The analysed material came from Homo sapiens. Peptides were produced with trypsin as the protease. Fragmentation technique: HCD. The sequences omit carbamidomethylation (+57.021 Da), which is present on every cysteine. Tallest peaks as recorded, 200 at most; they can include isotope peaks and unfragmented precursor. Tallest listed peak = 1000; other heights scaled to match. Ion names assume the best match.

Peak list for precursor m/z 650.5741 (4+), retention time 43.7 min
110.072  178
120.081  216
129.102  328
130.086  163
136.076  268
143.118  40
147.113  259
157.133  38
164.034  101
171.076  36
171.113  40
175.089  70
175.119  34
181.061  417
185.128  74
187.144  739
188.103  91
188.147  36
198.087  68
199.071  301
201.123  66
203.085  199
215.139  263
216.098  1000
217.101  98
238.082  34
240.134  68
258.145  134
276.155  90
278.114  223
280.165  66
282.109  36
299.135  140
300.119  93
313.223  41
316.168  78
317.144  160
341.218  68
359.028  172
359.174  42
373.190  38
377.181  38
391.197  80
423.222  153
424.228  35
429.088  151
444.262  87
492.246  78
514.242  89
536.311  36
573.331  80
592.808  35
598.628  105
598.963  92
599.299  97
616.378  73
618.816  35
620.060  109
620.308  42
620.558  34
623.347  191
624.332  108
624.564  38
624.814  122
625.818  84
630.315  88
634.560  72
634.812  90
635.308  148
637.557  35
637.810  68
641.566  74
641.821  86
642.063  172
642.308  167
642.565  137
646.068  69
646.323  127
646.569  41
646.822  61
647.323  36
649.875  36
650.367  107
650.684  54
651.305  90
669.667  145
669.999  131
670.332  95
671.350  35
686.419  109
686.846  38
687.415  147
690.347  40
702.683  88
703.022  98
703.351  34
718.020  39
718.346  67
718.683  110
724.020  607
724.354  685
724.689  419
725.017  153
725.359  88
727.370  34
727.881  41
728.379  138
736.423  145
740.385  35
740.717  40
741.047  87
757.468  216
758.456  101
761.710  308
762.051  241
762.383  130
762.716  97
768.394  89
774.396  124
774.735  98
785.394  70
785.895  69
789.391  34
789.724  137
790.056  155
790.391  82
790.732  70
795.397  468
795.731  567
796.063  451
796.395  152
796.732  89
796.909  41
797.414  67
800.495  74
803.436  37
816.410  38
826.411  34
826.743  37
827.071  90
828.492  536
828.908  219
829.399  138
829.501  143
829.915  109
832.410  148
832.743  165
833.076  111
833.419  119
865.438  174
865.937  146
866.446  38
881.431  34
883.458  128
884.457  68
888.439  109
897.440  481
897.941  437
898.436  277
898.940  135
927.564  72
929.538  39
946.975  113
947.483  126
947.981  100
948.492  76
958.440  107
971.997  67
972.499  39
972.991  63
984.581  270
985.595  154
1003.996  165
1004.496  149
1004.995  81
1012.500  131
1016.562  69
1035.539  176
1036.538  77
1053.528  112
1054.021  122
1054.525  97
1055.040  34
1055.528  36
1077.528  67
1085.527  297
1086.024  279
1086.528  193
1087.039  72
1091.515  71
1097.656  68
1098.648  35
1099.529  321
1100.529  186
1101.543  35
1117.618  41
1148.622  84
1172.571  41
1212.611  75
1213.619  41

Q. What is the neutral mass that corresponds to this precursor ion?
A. By the relation M = (m/z − 1.00728) × 4, M is 2598.267 Da.

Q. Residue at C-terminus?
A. Lysine, K.

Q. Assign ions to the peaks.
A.
ion	m/z
y1 +K	147.113
y2 +E	276.155
y3 +F	423.222
y4 +L	536.311
y6 +LS	736.423
y7 +M(+15.99)	883.458
y8 +E	1012.500
y9 +S	1099.529
y10 +L	1212.611
y12++ +NK	727.881
y13++ +D	785.394
y14++ +S	828.908
y15++ +H	897.440
y15+++	598.628
y16++ +V	946.975
y17++ +N	1003.996
y17+++	669.667
y18++ +Y	1085.527
y18+++	724.020
y19+++ +I	761.710
y20+++ +T	795.397
b2 +SQ	216.098
b3 +T	317.144
y1-H2O	129.102
y1-NH3	130.086
y2-H2O	258.145
y7-H2O	865.438
y9-CH4SO	1035.539
y10-CH4SO	1148.622
y14-CH4SO++	796.909
y15-H2O++	888.439
y17-CH4SO++	971.997
y18-CH4SO++	1053.528
b2-H2O	198.087
b2-NH3	199.071
b3-H2O	299.135
b3-NH3	300.119
a2	188.103
parent-H2O++++	646.068
internal TI-CO	187.144
internal LS	201.123
internal TI	215.139
internal YN	278.114
internal YNV	377.181
internal IYN	391.197
internal TIYN	492.246
internal YNVH	514.242
H immonium	110.072
F immonium	120.081
Y immonium	136.076
internal TI-CO isotope	188.147
b2 isotope	217.101
y3 isotope	424.228
y15+++ isotope	598.963
y15+++ 2nd isotope	599.299
parent-H2O++++ isotope	646.323
parent-H2O++++ 2nd isotope	646.569
parent-H2O++++ 3rd isotope	646.822
y17+++ isotope	669.999
y17+++ 2nd isotope	670.332
y18+++ isotope	724.354
y18+++ 2nd isotope	724.689
y18+++ 3rd isotope	725.017
y13++ isotope	785.895
y20+++ isotope	795.731
y20+++ 2nd isotope	796.063
y20+++ 3rd isotope	796.395
y14-CH4SO++ isotope	797.414
y7-H2O isotope	866.446
y7 isotope	884.457
y15++ isotope	897.941
y15++ 2nd isotope	898.436
y15++ 3rd isotope	898.940
y16++ isotope	947.483
y16++ 2nd isotope	947.981
y17-CH4SO++ isotope	972.499
y17++ isotope	1004.496
y17++ 2nd isotope	1004.995
y9-CH4SO isotope	1036.538
y18-CH4SO++ isotope	1054.021
y18-CH4SO++ 2nd isotope	1054.525
y18++ isotope	1086.024
y18++ 2nd isotope	1086.528
y18++ 3rd isotope	1087.039
y9 isotope	1100.529
y10 isotope	1213.619

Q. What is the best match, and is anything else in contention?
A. SQTIYNVHSDNKLSEM(+15.99)LSLFEK
Match confidence: near certain, 99%

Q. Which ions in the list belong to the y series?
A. y1, y2, y3, y4, y6, y7, y8, y9, y10, y12, y13, y14, y15, y16, y17, y18, y19 and y20.

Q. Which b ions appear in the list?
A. b2 and b3.

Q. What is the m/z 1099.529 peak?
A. The ion y9 gives the peak at m/z 1099.529; it corresponds to the last 9 residues (SEMLSLFEK), charge 1+.

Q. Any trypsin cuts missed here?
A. It contains 1, located after K12.